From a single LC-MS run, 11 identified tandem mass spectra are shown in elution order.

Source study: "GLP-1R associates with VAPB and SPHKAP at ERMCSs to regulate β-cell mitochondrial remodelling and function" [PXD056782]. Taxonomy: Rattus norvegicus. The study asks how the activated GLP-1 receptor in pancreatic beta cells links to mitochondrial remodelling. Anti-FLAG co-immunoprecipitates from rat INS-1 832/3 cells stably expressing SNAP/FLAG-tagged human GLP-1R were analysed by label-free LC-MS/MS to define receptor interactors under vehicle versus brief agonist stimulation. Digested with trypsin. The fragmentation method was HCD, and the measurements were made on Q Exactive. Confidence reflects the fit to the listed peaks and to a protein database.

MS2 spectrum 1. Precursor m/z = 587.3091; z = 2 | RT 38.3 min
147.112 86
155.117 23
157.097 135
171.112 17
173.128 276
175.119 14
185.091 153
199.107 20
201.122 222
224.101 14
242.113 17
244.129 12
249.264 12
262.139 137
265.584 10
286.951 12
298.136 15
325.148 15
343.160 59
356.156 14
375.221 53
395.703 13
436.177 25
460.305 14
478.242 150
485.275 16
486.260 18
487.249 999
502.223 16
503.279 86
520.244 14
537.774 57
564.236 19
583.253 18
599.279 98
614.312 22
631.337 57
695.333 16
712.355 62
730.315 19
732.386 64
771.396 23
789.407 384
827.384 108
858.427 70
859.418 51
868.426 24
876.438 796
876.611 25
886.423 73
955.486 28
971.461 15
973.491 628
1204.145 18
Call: VTPSGTQQIDK [99%]
Explained intensity: 88%; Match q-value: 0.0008; Taxon: Rattus norvegicus; Precursor neutral mass: 1172.604 Da
Interpreted peaks: 147.112 is y(1), 157.097 is int(PS-CO), 171.112 is int(TP-CO), 173.128 is a(2), 185.091 is int(PS), 199.107 is int(TP), 201.122 is b(2), 224.101 is int(PSG-H2O), 242.113 is int(PSG), 244.129 is y(2)-H2O, 262.139 is y(2), 343.160 is int(TPSG), 375.221 is y(3), 478.242 is y(9)-H2O 2+, 487.249 is y(9) 2+, 503.279 is y(4), 537.774 is y(10) 2+, 599.279 is int(PSGTQQ), 614.312 is y(5)-NH3, 631.337 is y(5), 732.386 is y(6), 771.396 is y(7)-H2O, 789.407 is y(7), 858.427 is y(8)-H2O, 859.418 is y(8)-NH3, 876.438 is y(8), 955.486 is y(9)-H2O, 973.491 is y(9)

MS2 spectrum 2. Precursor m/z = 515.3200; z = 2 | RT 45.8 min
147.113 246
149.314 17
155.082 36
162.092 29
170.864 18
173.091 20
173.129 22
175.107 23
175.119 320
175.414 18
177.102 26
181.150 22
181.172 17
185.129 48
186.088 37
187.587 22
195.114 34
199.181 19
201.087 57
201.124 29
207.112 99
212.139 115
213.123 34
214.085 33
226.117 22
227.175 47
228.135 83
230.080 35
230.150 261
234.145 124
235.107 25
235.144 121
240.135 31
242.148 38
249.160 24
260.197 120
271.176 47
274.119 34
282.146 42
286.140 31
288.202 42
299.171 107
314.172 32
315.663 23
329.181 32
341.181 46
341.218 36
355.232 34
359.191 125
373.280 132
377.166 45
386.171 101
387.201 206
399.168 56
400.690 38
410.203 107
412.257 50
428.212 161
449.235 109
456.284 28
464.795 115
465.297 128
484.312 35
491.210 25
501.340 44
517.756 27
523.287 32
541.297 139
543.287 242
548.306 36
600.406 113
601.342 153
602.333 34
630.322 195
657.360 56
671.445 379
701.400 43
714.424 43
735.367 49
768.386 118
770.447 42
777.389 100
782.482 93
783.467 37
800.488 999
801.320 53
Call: TKEAVQLLK [99%]
Explained intensity: 53%; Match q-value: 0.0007; Precursor neutral mass: 1028.625 Da
Interpreted peaks: 147.113 is y(1), 173.091 is int(EA-CO), 199.181 is int(LL-CO), 201.087 is int(EA), 212.139 is b(2)-H2O, 213.123 is b(2)-NH3, 227.175 is int(LL), 228.135 is int(VQ), 230.150 is b(2), 242.148 is int(QL), 260.197 is y(2), 299.171 is int(AVQ), 329.181 is b(6) 2+, 341.181 is b(3)-H2O, 341.218 is int(VQL), 355.232 is int(QLL), 359.191 is b(3), 373.280 is y(3), 412.257 is int(AVQL), 428.212 is int(EAVQ), 456.284 is y(8)-NH3 2+, 464.795 is y(8) 2+, 465.297 is y(8) 2+ M+1, 484.312 is y(4)-NH3, 501.340 is y(4), 600.406 is y(5), 657.360 is b(6), 671.445 is y(6), 770.447 is b(7), 782.482 is y(7)-H2O, 783.467 is y(7)-NH3, 800.488 is y(7)

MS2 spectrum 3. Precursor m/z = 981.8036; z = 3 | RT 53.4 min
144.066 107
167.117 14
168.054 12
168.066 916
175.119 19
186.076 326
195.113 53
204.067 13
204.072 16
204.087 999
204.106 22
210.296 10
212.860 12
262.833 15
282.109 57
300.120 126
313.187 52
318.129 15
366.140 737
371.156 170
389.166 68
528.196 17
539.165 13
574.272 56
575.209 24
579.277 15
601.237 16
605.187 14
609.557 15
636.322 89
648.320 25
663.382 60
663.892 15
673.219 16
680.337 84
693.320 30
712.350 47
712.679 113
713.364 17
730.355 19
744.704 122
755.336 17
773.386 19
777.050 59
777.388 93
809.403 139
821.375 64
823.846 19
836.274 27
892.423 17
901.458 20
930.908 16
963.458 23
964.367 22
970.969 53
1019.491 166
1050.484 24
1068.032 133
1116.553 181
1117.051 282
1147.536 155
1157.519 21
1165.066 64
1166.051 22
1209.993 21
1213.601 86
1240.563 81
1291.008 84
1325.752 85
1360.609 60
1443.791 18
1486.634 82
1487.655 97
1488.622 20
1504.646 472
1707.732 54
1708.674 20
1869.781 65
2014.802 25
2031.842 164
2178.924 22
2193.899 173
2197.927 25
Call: [Acetyl]-SSTAEPPPPPPPESAPSKPSAAGAGGSSSGNK [99%]
Explained intensity: 25%; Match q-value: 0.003; Taxon: Rattus norvegicus; Precursor neutral mass: 2942.389 Da
Interpreted peaks: 300.120 is b(3)-H2O, 313.187 is int(PSK), 318.129 is b(3), 371.156 is b(4)-H2O, 389.166 is b(4), 574.272 is y(14) 2+, 579.277 is y(6), 693.320 is y(8), 730.355 is y(17) 2+, 809.403 is y(19) 2+, 821.375 is y(10), 892.423 is y(11), 963.458 is y(12), 970.969 is y(22) 2+, 1019.491 is y(23) 2+, 1050.484 is y(13), 1068.032 is y(24) 2+, 1116.553 is y(25) 2+, 1117.051 is b(24)-H2O 2+, 1147.536 is y(14), 1165.066 is y(26) 2+, 1213.601 is y(27) 2+

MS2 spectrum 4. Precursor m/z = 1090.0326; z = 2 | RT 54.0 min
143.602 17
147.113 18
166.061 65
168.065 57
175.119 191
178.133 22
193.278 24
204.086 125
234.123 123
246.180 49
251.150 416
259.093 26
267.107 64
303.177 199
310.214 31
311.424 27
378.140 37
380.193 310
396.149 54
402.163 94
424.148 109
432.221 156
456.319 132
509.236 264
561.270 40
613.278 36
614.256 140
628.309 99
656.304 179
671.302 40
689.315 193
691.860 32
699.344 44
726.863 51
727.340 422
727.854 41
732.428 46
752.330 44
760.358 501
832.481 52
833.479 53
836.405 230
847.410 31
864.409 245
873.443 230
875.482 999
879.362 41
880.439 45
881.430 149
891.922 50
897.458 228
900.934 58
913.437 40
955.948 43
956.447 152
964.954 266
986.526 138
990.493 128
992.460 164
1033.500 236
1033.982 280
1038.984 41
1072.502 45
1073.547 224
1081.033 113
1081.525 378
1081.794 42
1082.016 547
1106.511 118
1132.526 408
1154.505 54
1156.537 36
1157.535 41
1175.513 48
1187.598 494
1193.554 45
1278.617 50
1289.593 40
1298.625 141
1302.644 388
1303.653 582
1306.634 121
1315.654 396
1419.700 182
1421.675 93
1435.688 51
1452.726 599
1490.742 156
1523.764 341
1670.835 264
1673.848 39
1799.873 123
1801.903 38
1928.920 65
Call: IHEEFAHQNSLLAQEEQR [99%]
Explained intensity: 61%; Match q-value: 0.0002; Taxon: Rattus norvegicus; Precursor neutral mass: 2178.051 Da
Interpreted peaks: 175.119 is y(1), 251.150 is b(2), 259.093 is int(EE), 267.107 is int(HE), 303.177 is y(2), 378.140 is int(HEE-H2O), 380.193 is b(3), 396.149 is int(HEE), 432.221 is y(3), 509.236 is b(4), 561.270 is y(4), 628.309 is a(5), 656.304 is b(5), 671.302 is y(5)-H2O, 689.315 is y(5), 699.344 is a(6), 726.863 is y(12) 2+, 727.340 is b(6), 760.358 is y(6), 836.405 is a(7), 864.409 is b(7), 873.443 is y(7), 891.922 is y(15)-NH3 2+, 955.948 is y(16)-H2O 2+, 956.447 is y(16)-NH3 2+, 964.954 is y(16) 2+, 986.526 is y(8), 992.460 is b(8), 1033.500 is y(17) 2+, 1073.547 is y(9), 1081.033 is precursor-H2O 2+, 1081.525 is precursor-NH3 2+, 1106.511 is b(9), 1175.513 is b(10)-H2O, 1187.598 is y(10), 1193.554 is b(10), 1278.617 is a(11), 1289.593 is b(11)-NH3, 1298.625 is y(11)-NH3, 1306.634 is b(11), 1315.654 is y(11), 1419.700 is b(12), 1435.688 is y(12)-NH3, 1452.726 is y(12), 1490.742 is b(13), 1523.764 is y(13), 1670.835 is y(14), 1799.873 is y(15), 1928.920 is y(16)

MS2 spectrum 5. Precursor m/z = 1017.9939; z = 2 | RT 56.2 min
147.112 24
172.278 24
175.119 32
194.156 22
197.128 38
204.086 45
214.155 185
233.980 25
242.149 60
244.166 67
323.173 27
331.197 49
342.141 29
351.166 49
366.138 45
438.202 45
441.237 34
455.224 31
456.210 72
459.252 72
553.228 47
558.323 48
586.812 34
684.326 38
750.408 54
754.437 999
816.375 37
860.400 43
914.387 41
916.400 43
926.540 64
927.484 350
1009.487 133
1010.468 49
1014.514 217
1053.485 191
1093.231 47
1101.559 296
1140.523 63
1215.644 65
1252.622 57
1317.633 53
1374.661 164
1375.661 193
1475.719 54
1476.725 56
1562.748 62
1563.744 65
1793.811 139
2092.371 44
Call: QISGSSTGCLSSPNASVQSPK [99%]
Explained intensity: 52%; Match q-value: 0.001; Precursor neutral mass: 2033.973 Da
Interpreted peaks: 147.112 is y(1), 214.155 is a(2), 242.149 is b(2), 244.166 is y(2), 331.197 is y(3), 441.237 is y(4)-H2O, 455.224 is b(5)-H2O, 456.210 is b(5)-NH3, 459.252 is y(4), 558.323 is y(5), 816.375 is y(17)-H2O 2+, 927.484 is y(9), 1009.487 is precursor-NH3 2+, 1014.514 is y(10), 1101.559 is y(11), 1317.633 is y(13), 1374.661 is y(14), 1375.661 is y(14) M+1, 1475.719 is y(15), 1476.725 is y(15) M+1, 1562.748 is y(16), 1563.744 is y(16) M+1, 1793.811 is y(19)

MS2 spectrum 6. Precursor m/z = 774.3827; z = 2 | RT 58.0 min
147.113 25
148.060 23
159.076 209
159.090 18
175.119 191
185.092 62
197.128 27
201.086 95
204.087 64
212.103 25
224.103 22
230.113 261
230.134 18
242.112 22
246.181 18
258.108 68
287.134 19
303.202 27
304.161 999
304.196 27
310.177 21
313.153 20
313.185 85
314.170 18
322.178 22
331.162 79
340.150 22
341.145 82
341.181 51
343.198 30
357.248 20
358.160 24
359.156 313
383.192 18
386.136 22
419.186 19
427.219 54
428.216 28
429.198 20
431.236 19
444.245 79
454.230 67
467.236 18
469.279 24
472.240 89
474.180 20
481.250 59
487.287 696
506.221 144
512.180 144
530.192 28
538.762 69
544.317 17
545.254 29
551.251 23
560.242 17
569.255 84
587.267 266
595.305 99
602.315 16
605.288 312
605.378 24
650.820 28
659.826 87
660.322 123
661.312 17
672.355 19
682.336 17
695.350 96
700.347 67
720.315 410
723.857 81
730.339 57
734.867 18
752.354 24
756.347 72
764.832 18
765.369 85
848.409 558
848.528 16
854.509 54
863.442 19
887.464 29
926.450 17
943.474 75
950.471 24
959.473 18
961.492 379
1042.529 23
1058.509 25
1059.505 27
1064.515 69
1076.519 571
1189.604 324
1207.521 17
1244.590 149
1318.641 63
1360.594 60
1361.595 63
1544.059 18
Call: TGAELDIKDVSDER [99%]
Explained intensity: 74%; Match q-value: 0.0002; Taxon: Rattus norvegicus; Precursor neutral mass: 1546.751 Da
Interpreted peaks: 159.076 is b(2), 175.119 is y(1), 201.086 is int(AE), 212.103 is b(3)-H2O, 230.113 is b(3), 258.108 is int(GAE), 287.134 is y(2)-NH3, 304.161 is y(2), 314.170 is int(AEL), 331.162 is a(4), 340.150 is int(ELD-H2O), 341.145 is b(4)-H2O, 343.198 is int(KDV), 358.160 is int(ELD), 359.156 is b(4), 419.186 is y(3), 429.198 is int(AELD), 444.245 is a(5), 454.230 is b(5)-H2O, 472.240 is b(5), 481.250 is y(8) 2+, 506.221 is y(4), 538.762 is y(9) 2+, 569.255 is b(6)-H2O, 587.267 is b(6), 595.305 is y(10) 2+, 605.288 is y(5), 650.820 is y(11)-H2O 2+, 659.826 is y(11) 2+, 660.322 is y(11) 2+ M+1, 672.355 is a(7), 682.336 is b(7)-H2O, 695.350 is y(12) 2+, 700.347 is b(7), 720.315 is y(6), 723.857 is y(13) 2+, 765.369 is precursor-H2O 2+, 848.409 is y(7), 926.450 is b(9)-NH3, 943.474 is b(9), 961.492 is y(8), 1058.509 is y(9)-H2O, 1059.505 is y(9)-H2O M+1, 1076.519 is y(9), 1189.604 is y(10), 1244.590 is b(12), 1318.641 is y(11)

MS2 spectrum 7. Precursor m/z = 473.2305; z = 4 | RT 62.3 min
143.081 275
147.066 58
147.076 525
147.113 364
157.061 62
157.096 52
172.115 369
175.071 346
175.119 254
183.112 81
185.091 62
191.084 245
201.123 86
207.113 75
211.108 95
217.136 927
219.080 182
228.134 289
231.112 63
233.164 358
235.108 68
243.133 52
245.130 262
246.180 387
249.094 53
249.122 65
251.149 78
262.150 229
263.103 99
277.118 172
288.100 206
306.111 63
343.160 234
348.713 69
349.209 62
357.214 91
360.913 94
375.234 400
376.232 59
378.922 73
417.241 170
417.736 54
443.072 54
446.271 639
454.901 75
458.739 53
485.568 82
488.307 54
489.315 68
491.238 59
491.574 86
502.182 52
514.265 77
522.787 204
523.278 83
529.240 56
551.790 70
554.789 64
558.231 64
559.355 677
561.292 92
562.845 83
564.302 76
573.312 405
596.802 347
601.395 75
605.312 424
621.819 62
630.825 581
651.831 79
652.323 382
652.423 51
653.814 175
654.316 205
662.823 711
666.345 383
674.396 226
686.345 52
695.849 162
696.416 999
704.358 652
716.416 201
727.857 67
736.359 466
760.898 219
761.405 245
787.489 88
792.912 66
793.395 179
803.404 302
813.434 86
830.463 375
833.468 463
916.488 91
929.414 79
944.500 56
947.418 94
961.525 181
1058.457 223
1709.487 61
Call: SSMLFDTM[Oxidation]QHHLALSR [99%]
Explained intensity: 51%; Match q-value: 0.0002; Taxon: Rattus norvegicus; Precursor neutral mass: 1888.893 Da
Interpreted peaks: 147.076 is a(2), 157.061 is b(2)-H2O, 175.071 is b(2), 175.119 is y(1), 262.150 is y(2), 288.100 is b(3)-H2O, 306.111 is b(3), 348.713 is y(6) 2+, 375.234 is y(3), 417.241 is y(7) 2+, 446.271 is y(4), 491.238 is y(12) 3+, 491.574 is y(12) 3+ M+1, 522.787 is y(9)-CH4SO 2+, 554.789 is y(9) 2+, 559.355 is y(5), 573.312 is y(10)-CH4SO 2+, 596.802 is y(10)-NH3 2+, 605.312 is y(10) 2+, 630.825 is y(11)-CH4SO 2+, 653.814 is y(11)-H2O 2+, 654.316 is y(11)-NH3 2+, 662.823 is y(11) 2+, 696.416 is y(6), 704.358 is y(12)-CH4SO 2+, 727.857 is y(12)-NH3 2+, 736.359 is y(12) 2+, 760.898 is y(13)-CH4SO 2+, 761.405 is y(13)-CH4SO 2+ M+1, 792.912 is y(13) 2+, 833.468 is y(7), 944.500 is y(8)-NH3, 961.525 is y(8)
Probably mixed in: INDIIEVK, charge 2, m/z 472.28; its peaks: 147.113 is y(1), 228.134 is b(2), 246.180 is y(2), 343.160 is b(3), 488.307 is y(4), 601.395 is y(5), 716.416 is y(6), 830.463 is y(7)

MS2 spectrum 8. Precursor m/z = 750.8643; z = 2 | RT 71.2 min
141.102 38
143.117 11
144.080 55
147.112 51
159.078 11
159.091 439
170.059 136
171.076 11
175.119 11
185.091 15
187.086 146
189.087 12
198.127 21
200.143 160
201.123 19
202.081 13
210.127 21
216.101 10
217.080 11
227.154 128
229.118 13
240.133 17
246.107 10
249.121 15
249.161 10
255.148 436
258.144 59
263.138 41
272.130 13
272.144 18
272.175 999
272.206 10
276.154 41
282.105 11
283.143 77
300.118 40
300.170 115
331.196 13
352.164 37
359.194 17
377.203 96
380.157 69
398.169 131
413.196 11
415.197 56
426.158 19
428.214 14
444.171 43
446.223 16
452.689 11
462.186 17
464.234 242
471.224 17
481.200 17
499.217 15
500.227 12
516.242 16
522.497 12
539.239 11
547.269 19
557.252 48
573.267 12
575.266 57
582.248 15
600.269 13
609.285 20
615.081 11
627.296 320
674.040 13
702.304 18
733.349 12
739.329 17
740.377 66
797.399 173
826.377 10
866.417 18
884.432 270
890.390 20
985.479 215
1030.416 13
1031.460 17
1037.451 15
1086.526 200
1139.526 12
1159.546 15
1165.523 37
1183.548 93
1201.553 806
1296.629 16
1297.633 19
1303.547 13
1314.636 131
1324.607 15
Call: WIDTTSGIYSTEK [99%]
Explained intensity: 66%; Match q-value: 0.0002; Precursor neutral mass: 1499.714 Da
Interpreted peaks: 147.112 is y(1), 159.091 is immonium W, 171.076 is int(TS-H2O), 189.087 is int(TS), 201.123 is int(ID-CO), 217.080 is int(DT), 229.118 is int(ID), 246.107 is int(TSG), 258.144 is y(2)-H2O, 272.175 is a(2), 276.154 is y(2), 300.170 is b(2), 359.194 is y(3)-H2O, 377.203 is y(3), 415.197 is b(3), 446.223 is y(4)-H2O, 464.234 is y(4), 516.242 is b(4), 609.285 is y(5)-H2O, 627.296 is y(5), 740.377 is y(6), 797.399 is y(7), 866.417 is y(8)-H2O, 884.432 is y(8), 985.479 is y(9), 1086.526 is y(10), 1183.548 is y(11)-H2O, 1201.553 is y(11), 1296.629 is y(12)-H2O, 1297.633 is y(12)-H2O M+1, 1314.636 is y(12)

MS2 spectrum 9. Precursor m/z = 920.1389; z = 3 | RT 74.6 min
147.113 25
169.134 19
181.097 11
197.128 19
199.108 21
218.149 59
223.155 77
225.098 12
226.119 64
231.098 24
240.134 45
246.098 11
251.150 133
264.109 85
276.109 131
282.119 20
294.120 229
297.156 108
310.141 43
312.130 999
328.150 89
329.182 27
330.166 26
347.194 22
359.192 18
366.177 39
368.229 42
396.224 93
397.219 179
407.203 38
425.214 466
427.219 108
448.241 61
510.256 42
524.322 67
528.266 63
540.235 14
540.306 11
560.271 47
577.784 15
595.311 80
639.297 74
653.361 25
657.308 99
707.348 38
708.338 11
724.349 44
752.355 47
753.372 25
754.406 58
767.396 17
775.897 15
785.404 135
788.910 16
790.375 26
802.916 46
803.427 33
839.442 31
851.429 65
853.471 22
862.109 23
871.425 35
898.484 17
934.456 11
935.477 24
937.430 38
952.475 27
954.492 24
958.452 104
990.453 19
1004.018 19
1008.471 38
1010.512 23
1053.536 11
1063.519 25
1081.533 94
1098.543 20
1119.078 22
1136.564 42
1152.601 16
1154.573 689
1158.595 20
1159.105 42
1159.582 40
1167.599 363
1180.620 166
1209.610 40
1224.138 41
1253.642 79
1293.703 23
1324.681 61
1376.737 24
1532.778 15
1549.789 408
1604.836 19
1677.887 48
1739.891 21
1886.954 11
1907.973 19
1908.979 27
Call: SSHLPTEVTEKPQAVPVSFEFTEAK [99%]
Explained intensity: 79%; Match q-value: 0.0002; Taxon: Rattus norvegicus; Precursor neutral mass: 2757.395 Da
Interpreted peaks: 147.113 is y(1), 169.134 is int(VP-CO), 181.097 is int(PT-H2O), 197.128 is int(VP), 199.108 is int(PT), 218.149 is y(2), 223.155 is int(HL-CO), 225.098 is int(SH), 226.119 is int(PQ), 231.098 is int(TE), 251.150 is int(HL), 294.120 is b(3)-H2O, 297.156 is int(PQA), 310.141 is int(PTE-H2O), 312.130 is b(3), 328.150 is int(PTE), 329.182 is y(3)-H2O, 330.166 is y(3)-NH3, 347.194 is y(3), 359.192 is int(TEK), 396.224 is int(PQAV), 397.219 is a(4), 407.203 is b(4)-H2O, 425.214 is b(4), 427.219 is int(PTEV), 448.241 is y(4), 528.266 is int(PTEVT), 560.271 is int(PVSFE), 577.784 is y(10) 2+, 595.311 is y(5), 657.308 is int(PTEVTE), 724.349 is y(6), 752.355 is b(7), 802.916 is b(15) 2+, 839.442 is y(15) 2+, 851.429 is b(8), 862.109 is y(23) 3+, 871.425 is y(7), 934.456 is b(9)-H2O, 935.477 is b(18)-H2O 2+, 952.475 is b(9), 954.492 is y(17) 2+, 958.452 is y(8), 1004.018 is y(18) 2+, 1063.519 is b(10)-H2O, 1119.078 is y(20) 2+, 1136.564 is y(10)-H2O, 1154.573 is y(10), 1158.595 is y(21)-H2O 2+, 1159.105 is y(21)-H2O 2+ M+1, 1167.599 is y(21) 2+, 1209.610 is b(11), 1224.138 is y(22) 2+, 1253.642 is y(11), 1324.681 is y(12), 1532.778 is y(14)-NH3, 1549.789 is y(14), 1604.836 is b(15), 1677.887 is y(15), 1907.973 is y(17), 1908.979 is y(17) M+1

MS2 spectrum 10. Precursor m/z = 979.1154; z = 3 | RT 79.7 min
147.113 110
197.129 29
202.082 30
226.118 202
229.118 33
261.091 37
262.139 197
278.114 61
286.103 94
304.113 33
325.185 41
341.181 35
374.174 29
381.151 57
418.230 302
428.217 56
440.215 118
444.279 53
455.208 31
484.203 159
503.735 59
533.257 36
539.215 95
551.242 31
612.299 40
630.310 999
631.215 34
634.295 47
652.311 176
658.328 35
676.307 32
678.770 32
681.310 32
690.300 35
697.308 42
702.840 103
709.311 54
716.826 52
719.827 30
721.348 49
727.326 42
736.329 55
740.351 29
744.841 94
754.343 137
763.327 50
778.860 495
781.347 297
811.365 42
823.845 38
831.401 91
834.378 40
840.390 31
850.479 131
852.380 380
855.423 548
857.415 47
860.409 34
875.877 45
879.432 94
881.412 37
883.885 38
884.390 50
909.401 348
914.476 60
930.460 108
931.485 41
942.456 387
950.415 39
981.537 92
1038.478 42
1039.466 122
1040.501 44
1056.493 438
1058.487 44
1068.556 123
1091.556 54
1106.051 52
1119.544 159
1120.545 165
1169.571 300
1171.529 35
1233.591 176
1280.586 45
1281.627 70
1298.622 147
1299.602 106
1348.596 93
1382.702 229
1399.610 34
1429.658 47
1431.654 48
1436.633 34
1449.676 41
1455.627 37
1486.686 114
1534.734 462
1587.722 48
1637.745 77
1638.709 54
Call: DQHGTLEAGPLNDTGMELNSPQPDGVDK [99%]
Explained intensity: 65%; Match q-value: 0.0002; Taxon: Rattus norvegicus; Precursor neutral mass: 2934.324 Da
Interpreted peaks: 147.113 is y(1), 202.082 is int(NS), 226.118 is int(PQ), 261.091 is int(ME), 262.139 is y(2), 325.185 is int(PLN), 374.174 is int(MEL), 381.151 is b(3), 418.230 is y(4), 428.217 is y(8) 2+, 440.215 is int(PLND), 455.208 is b(9) 2+, 484.203 is int(PDGVD), 503.735 is b(10) 2+, 533.257 is y(5), 539.215 is b(5), 612.299 is y(6)-H2O, 630.310 is y(6), 634.295 is b(6)-H2O, 652.311 is b(6), 716.826 is b(14)-NH3 2+, 740.351 is y(7)-H2O, 744.841 is b(15)-H2O 2+, 763.327 is b(7)-H2O, 781.347 is b(7), 834.378 is b(8)-H2O, 852.380 is b(8), 855.423 is y(8), 881.412 is a(9), 883.885 is b(17) 2+, 884.390 is b(17) 2+ M+1, 909.401 is b(9), 942.456 is y(9), 1038.478 is y(10)-H2O, 1039.466 is y(10)-NH3, 1056.493 is y(10), 1119.544 is b(11), 1120.545 is b(11) M+1, 1169.571 is y(11), 1233.591 is b(12), 1298.622 is y(12), 1348.596 is b(13), 1429.658 is y(13), 1431.654 is b(14)-H2O, 1449.676 is b(14), 1486.686 is y(14), 1587.722 is y(15), 1637.745 is b(16)

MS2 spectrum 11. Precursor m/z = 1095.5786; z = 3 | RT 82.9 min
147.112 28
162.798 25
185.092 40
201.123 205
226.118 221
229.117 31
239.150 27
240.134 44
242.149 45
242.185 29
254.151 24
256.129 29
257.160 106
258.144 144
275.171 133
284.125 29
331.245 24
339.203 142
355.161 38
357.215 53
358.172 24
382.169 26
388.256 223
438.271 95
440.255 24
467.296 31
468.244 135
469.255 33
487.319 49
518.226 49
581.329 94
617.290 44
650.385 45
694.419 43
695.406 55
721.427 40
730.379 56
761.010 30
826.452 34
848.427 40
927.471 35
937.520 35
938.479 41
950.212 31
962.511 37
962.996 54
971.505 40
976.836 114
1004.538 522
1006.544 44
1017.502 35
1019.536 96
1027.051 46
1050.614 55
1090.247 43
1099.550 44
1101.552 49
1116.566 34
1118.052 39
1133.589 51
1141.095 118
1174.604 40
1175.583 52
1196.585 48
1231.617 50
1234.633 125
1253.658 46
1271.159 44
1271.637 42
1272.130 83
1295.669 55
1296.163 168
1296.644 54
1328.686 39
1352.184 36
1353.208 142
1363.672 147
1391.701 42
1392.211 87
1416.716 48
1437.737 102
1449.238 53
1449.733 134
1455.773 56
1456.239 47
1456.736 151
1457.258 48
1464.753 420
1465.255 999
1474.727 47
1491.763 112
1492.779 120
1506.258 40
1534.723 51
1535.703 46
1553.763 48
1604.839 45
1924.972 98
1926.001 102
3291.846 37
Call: DIKPQLELIEDEEKLKETEPGEAYVIQK [99%]
Explained intensity: 63%; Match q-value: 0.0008; Taxon: Rattus norvegicus; Precursor neutral mass: 3283.714 Da
Interpreted peaks: 147.112 is y(1), 201.123 is a(2), 229.117 is b(2), 257.160 is y(2)-H2O, 258.144 is y(2)-NH3, 275.171 is y(2), 284.125 is int(EPG), 339.203 is b(3)-H2O, 355.161 is int(PGEA), 357.215 is b(3), 388.256 is y(3), 467.296 is int(IKPQ), 468.244 is int(PQLE), 487.319 is y(4), 518.226 is int(PGEAY), 581.329 is b(10)-H2O 2+, 617.290 is int(PGEAYV), 650.385 is y(5), 695.406 is b(6), 721.427 is y(6), 937.520 is b(8), 976.836 is y(25) 3+, 1004.538 is y(9), 1019.536 is y(26) 3+, 1050.614 is b(9), 1116.566 is y(10)-NH3, 1118.052 is y(19) 2+, 1133.589 is y(10), 1141.095 is b(19) 2+, 1174.604 is y(20) 2+, 1234.633 is y(11), 1295.669 is y(22) 2+, 1352.184 is y(23) 2+, 1363.672 is y(12), 1449.238 is b(25) 2+, 1449.733 is b(25) 2+ M+1, 1455.773 is y(25)-H2O 2+, 1456.239 is y(25)-NH3 2+, 1456.736 is y(25)-NH3 2+ M+1, 1464.753 is y(25) 2+, 1465.255 is y(25) 2+ M+1, 1474.727 is y(13)-NH3, 1491.763 is y(13), 1604.839 is y(14)